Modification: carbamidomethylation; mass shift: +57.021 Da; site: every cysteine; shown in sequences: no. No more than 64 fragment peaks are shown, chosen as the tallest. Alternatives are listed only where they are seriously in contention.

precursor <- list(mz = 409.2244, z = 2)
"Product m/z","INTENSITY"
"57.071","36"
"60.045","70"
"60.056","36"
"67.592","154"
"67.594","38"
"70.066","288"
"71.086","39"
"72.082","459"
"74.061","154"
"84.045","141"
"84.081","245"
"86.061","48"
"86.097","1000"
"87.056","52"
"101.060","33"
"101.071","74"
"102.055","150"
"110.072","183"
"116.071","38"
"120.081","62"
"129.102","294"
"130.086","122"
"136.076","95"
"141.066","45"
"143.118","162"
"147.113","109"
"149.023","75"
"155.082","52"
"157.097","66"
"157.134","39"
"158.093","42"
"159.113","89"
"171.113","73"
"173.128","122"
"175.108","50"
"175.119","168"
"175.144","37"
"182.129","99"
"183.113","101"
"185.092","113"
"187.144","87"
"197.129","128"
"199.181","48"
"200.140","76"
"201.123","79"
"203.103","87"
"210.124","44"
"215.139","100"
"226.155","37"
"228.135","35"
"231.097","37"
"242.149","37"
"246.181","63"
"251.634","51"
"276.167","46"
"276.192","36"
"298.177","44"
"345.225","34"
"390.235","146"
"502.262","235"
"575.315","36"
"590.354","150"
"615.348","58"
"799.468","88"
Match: TTLPETR, long shot
Observed mass: 816.434 Da
Marked peaks: 70.066 is immonium P, 74.061 is a1, 84.045 is immonium E-H2O, 86.097 is immonium L/I, 102.055 is immonium E, 158.093 is y1-NH3, 175.108 is a2, 175.119 is y1, 185.092 is b2-H2O, 203.103 is b2, 251.634 is y4²⁺, 276.167 is y2, 298.177 is b3-H2O, 502.262 is y4, 615.348 is y5

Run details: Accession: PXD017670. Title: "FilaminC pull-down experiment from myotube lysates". The study covers Homo sapiens and Mus musculus. C2 myotube lysate incubated with Ni-NTA beads carrying His-tagged FLNc d1-3 or d18-21; elution in Laemmli buffer, SDS-PAGE, one band per lane, in-gel tryptic digest; nano-LC (µPAC C18, 1 h gradient) on Q Exactive Plus, HCD. Conditions of this sample: strain: C2 myotubes; material: myotube lysate pull-down eluate (gel band). Proteolysis was carried out with trypsin. Processing: isotope clusters collapsed and converted to charge 1; other peaks left as measured.